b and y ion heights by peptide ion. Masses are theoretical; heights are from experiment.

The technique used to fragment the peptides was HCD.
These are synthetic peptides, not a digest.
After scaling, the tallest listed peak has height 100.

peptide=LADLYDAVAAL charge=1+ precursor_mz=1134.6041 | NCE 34
m/z:132.102 | rel_int:1 | annotation:y1
m/z:185.128 | rel_int:14 | annotation:b2
m/z:203.139 | rel_int:2 | annotation:y2
m/z:274.176 | rel_int:1 | annotation:y3
m/z:300.155 | rel_int:100 | annotation:b3
m/z:413.239 | rel_int:17 | annotation:b4
m/z:576.303 | rel_int:9 | annotation:b5
m/z:691.330 | rel_int:11 | annotation:b6
m/z:762.367 | rel_int:11 | annotation:b7
m/z:861.435 | rel_int:4 | annotation:b8
m/z:932.472 | rel_int:1 | annotation:b9

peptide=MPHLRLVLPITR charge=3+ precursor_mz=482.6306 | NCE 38
m/z:175.119 | rel_int:34 | annotation:y1
m/z:229.101 | rel_int:2 | annotation:b2
m/z:243.655 | rel_int:23 | annotation:y4^2
m/z:276.167 | rel_int:12 | annotation:y2
m/z:300.197 | rel_int:1 | annotation:y5^2
m/z:318.176 | rel_int:6 | annotation:b5^2
m/z:366.159 | rel_int:2 | annotation:b3
m/z:374.718 | rel_int:5 | annotation:b6^2
m/z:389.251 | rel_int:16 | annotation:y3
m/z:424.252 | rel_int:2 | annotation:b7^2
m/z:484.324 | rel_int:9 | annotation:y8^2
m/z:486.303 | rel_int:100 | annotation:y4
m/z:540.866 | rel_int:50 | annotation:y9^2
m/z:599.388 | rel_int:17 | annotation:y5
m/z:609.396 | rel_int:81 | annotation:y10^2
m/z:635.345 | rel_int:2 | annotation:b5
m/z:657.922 | rel_int:73 | annotation:y11^2
m/z:698.456 | rel_int:7 | annotation:y6
m/z:748.429 | rel_int:2 | annotation:b6
m/z:811.540 | rel_int:11 | annotation:y7
m/z:847.497 | rel_int:2 | annotation:b7
m/z:960.581 | rel_int:1 | annotation:b8

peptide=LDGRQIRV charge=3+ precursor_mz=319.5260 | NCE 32
m/z:118.086 | rel_int:8 | annotation:y1
m/z:274.187 | rel_int:15 | annotation:y2
m/z:342.195 | rel_int:13 | annotation:b6^2
m/z:364.730 | rel_int:90 | annotation:y6^2
m/z:387.271 | rel_int:15 | annotation:y3
m/z:422.243 | rel_int:100 | annotation:y7^2
m/z:515.330 | rel_int:28 | annotation:y4
m/z:570.299 | rel_int:15 | annotation:b5

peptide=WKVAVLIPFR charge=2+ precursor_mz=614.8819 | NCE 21
m/z:315.182 | rel_int:54 | annotation:b2
m/z:414.250 | rel_int:34 | annotation:b3
m/z:419.240 | rel_int:32 | annotation:y3
m/z:485.287 | rel_int:12 | annotation:b4
m/z:521.842 | rel_int:10 | annotation:y9^2
m/z:532.324 | rel_int:25 | annotation:y4
m/z:584.355 | rel_int:27 | annotation:b5
m/z:645.408 | rel_int:44 | annotation:y5
m/z:697.440 | rel_int:14 | annotation:b6
m/z:744.477 | rel_int:26 | annotation:y6
m/z:810.524 | rel_int:25 | annotation:b7
m/z:815.514 | rel_int:56 | annotation:y7
m/z:914.582 | rel_int:100 | annotation:y8

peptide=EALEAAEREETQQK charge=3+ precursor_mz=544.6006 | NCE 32
m/z:147.113 | rel_int:7 | annotation:y1
m/z:201.087 | rel_int:13 | annotation:b2
m/z:275.171 | rel_int:5 | annotation:y2
m/z:314.171 | rel_int:4 | annotation:b3
m/z:459.736 | rel_int:5 | annotation:y7^2
m/z:504.278 | rel_int:5 | annotation:y4
m/z:524.257 | rel_int:9 | annotation:y8^2
m/z:559.775 | rel_int:37 | annotation:y9^2
m/z:595.294 | rel_int:100 | annotation:y10^2
m/z:615.286 | rel_int:1 | annotation:b11^2
m/z:633.320 | rel_int:2 | annotation:y5
m/z:659.815 | rel_int:72 | annotation:y11^2
m/z:716.357 | rel_int:29 | annotation:y12^2
m/z:751.876 | rel_int:5 | annotation:y13^2
m/z:762.363 | rel_int:1 | annotation:y6

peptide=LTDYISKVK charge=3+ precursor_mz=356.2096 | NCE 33
m/z:147.113 | rel_int:28 | annotation:y1
m/z:215.139 | rel_int:6 | annotation:b2
m/z:246.181 | rel_int:42 | annotation:y2
m/z:287.700 | rel_int:2 | annotation:y5^2
m/z:330.166 | rel_int:10 | annotation:b3
m/z:369.231 | rel_int:4 | annotation:y6^2
m/z:374.276 | rel_int:17 | annotation:y3
m/z:426.745 | rel_int:2 | annotation:y7^2
m/z:461.308 | rel_int:100 | annotation:y4
m/z:477.269 | rel_int:2 | annotation:y8^2
m/z:493.229 | rel_int:1 | annotation:b4
m/z:574.392 | rel_int:57 | annotation:y5
m/z:737.456 | rel_int:33 | annotation:y6
m/z:852.483 | rel_int:11 | annotation:y7

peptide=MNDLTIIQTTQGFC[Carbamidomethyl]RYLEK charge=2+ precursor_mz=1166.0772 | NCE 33
m/z:147.113 | rel_int:8 | annotation:y1
m/z:246.091 | rel_int:22 | annotation:b2
m/z:276.155 | rel_int:6 | annotation:y2
m/z:361.118 | rel_int:100 | annotation:b3
m/z:474.202 | rel_int:18 | annotation:b4
m/z:552.303 | rel_int:7 | annotation:y4
m/z:575.249 | rel_int:36 | annotation:b5
m/z:688.333 | rel_int:25 | annotation:b6
m/z:708.404 | rel_int:8 | annotation:y5
m/z:801.417 | rel_int:7 | annotation:b7
m/z:822.414 | rel_int:10 | annotation:y13^2
m/z:868.435 | rel_int:6 | annotation:y6
m/z:929.476 | rel_int:9 | annotation:b8
m/z:1015.503 | rel_int:7 | annotation:y7
m/z:1072.524 | rel_int:40 | annotation:y8
m/z:1200.583 | rel_int:19 | annotation:y9
m/z:1301.631 | rel_int:28 | annotation:y10
m/z:1402.678 | rel_int:37 | annotation:y11
m/z:1530.737 | rel_int:48 | annotation:y12
m/z:1643.821 | rel_int:32 | annotation:y13

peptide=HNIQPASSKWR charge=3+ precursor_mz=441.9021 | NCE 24
m/z:175.119 | rel_int:4 | annotation:y1
m/z:247.130 | rel_int:33 | annotation:b4^2
m/z:252.109 | rel_int:19 | annotation:b2
m/z:288.666 | rel_int:7 | annotation:y4^2
m/z:295.656 | rel_int:37 | annotation:b5^2
m/z:331.174 | rel_int:7 | annotation:b6^2
m/z:332.182 | rel_int:15 | annotation:y5^2
m/z:361.198 | rel_int:11 | annotation:y2
m/z:365.193 | rel_int:19 | annotation:b3
m/z:416.227 | rel_int:52 | annotation:y7^2
m/z:489.293 | rel_int:11 | annotation:y3
m/z:493.252 | rel_int:100 | annotation:b4
m/z:536.799 | rel_int:7 | annotation:y9^2
m/z:576.325 | rel_int:19 | annotation:y4
m/z:593.820 | rel_int:19 | annotation:y10^2
m/z:661.342 | rel_int:7 | annotation:b6
m/z:663.357 | rel_int:70 | annotation:y5
m/z:734.394 | rel_int:11 | annotation:y6
m/z:831.447 | rel_int:30 | annotation:y7

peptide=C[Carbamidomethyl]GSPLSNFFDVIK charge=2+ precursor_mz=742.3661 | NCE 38
m/z:147.113 | rel_int:31 | annotation:y1
m/z:218.059 | rel_int:68 | annotation:b2
m/z:260.197 | rel_int:23 | annotation:y2
m/z:305.091 | rel_int:100 | annotation:b3
m/z:359.265 | rel_int:14 | annotation:y3
m/z:402.144 | rel_int:2 | annotation:b4
m/z:474.292 | rel_int:17 | annotation:y4
m/z:515.228 | rel_int:1 | annotation:b5
m/z:590.324 | rel_int:4 | annotation:y10^2
m/z:621.361 | rel_int:18 | annotation:y5
m/z:768.429 | rel_int:13 | annotation:y6
m/z:882.472 | rel_int:12 | annotation:y7
m/z:969.504 | rel_int:46 | annotation:y8
m/z:1082.588 | rel_int:16 | annotation:y9
m/z:1179.641 | rel_int:24 | annotation:y10
m/z:1266.673 | rel_int:1 | annotation:y11
m/z:1323.694 | rel_int:1 | annotation:y12

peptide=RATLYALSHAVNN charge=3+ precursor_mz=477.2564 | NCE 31
m/z:133.061 | rel_int:63 | annotation:y1
m/z:247.104 | rel_int:15 | annotation:y2
m/z:329.193 | rel_int:9 | annotation:b3
m/z:338.692 | rel_int:3 | annotation:b6^2
m/z:438.751 | rel_int:3 | annotation:b8^2
m/z:442.277 | rel_int:95 | annotation:b4
m/z:507.280 | rel_int:55 | annotation:b9^2
m/z:542.799 | rel_int:100 | annotation:b10^2
m/z:592.333 | rel_int:31 | annotation:b11^2
m/z:605.341 | rel_int:61 | annotation:b5
m/z:641.300 | rel_int:9 | annotation:y6
m/z:649.354 | rel_int:32 | annotation:b12^2
m/z:676.378 | rel_int:48 | annotation:b6
m/z:754.384 | rel_int:6 | annotation:y7
m/z:789.462 | rel_int:13 | annotation:b7
m/z:825.421 | rel_int:5 | annotation:y8
m/z:876.494 | rel_int:25 | annotation:b8

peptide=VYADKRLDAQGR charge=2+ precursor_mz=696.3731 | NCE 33
m/z:175.119 | rel_int:8 | annotation:y1
m/z:232.140 | rel_int:2 | annotation:y2
m/z:263.139 | rel_int:5 | annotation:b2
m/z:408.228 | rel_int:2 | annotation:y7^2
m/z:431.236 | rel_int:32 | annotation:y4
m/z:472.275 | rel_int:100 | annotation:y8^2
m/z:529.789 | rel_int:3 | annotation:y9^2
m/z:546.263 | rel_int:2 | annotation:y5
m/z:565.307 | rel_int:2 | annotation:y10^2
m/z:659.347 | rel_int:6 | annotation:y6
m/z:961.510 | rel_int:19 | annotation:b8
m/z:1160.606 | rel_int:1 | annotation:b10
m/z:1217.627 | rel_int:2 | annotation:b11

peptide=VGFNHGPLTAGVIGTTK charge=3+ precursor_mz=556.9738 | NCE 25
m/z:147.113 | rel_int:4 | annotation:y1
m/z:157.097 | rel_int:9 | annotation:b2
m/z:248.160 | rel_int:3 | annotation:y2
m/z:260.160 | rel_int:4 | annotation:y5^2
m/z:309.695 | rel_int:4 | annotation:y6^2
m/z:338.205 | rel_int:1 | annotation:y7^2
m/z:349.208 | rel_int:4 | annotation:y3
m/z:355.174 | rel_int:2 | annotation:b7^2
m/z:373.724 | rel_int:9 | annotation:y8^2
m/z:406.230 | rel_int:35 | annotation:y4
m/z:411.716 | rel_int:8 | annotation:b8^2
m/z:424.248 | rel_int:8 | annotation:y9^2
m/z:462.240 | rel_int:14 | annotation:b9^2
m/z:497.759 | rel_int:10 | annotation:b10^2
m/z:519.314 | rel_int:55 | annotation:y5
m/z:526.270 | rel_int:15 | annotation:b11^2
m/z:529.316 | rel_int:1 | annotation:y11^2
m/z:555.267 | rel_int:5 | annotation:b5
m/z:557.827 | rel_int:1 | annotation:y12^2
m/z:575.804 | rel_int:6 | annotation:b12^2
m/z:612.289 | rel_int:5 | annotation:b6
m/z:618.382 | rel_int:17 | annotation:y6
m/z:626.356 | rel_int:4 | annotation:y13^2
m/z:632.346 | rel_int:2 | annotation:b13^2
m/z:675.404 | rel_int:100 | annotation:y7
m/z:683.378 | rel_int:4 | annotation:y14^2
m/z:709.342 | rel_int:1 | annotation:b7
m/z:746.441 | rel_int:49 | annotation:y8
m/z:756.912 | rel_int:17 | annotation:y15^2
m/z:785.423 | rel_int:53 | annotation:y16^2
m/z:822.426 | rel_int:20 | annotation:b8
m/z:847.488 | rel_int:23 | annotation:y9
m/z:923.473 | rel_int:8 | annotation:b9
m/z:960.572 | rel_int:2 | annotation:y10
m/z:994.510 | rel_int:3 | annotation:b10
m/z:1051.532 | rel_int:13 | annotation:b11
m/z:1114.647 | rel_int:1 | annotation:y12
m/z:1150.600 | rel_int:5 | annotation:b12

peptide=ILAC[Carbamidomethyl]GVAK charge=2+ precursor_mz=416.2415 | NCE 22
m/z:218.150 | rel_int:2 | annotation:y2
m/z:227.175 | rel_int:25 | annotation:b2
m/z:298.213 | rel_int:2 | annotation:b3
m/z:359.699 | rel_int:4 | annotation:y7^2
m/z:374.240 | rel_int:2 | annotation:y4
m/z:534.270 | rel_int:7 | annotation:y5
m/z:605.308 | rel_int:100 | annotation:y6
m/z:718.392 | rel_int:30 | annotation:y7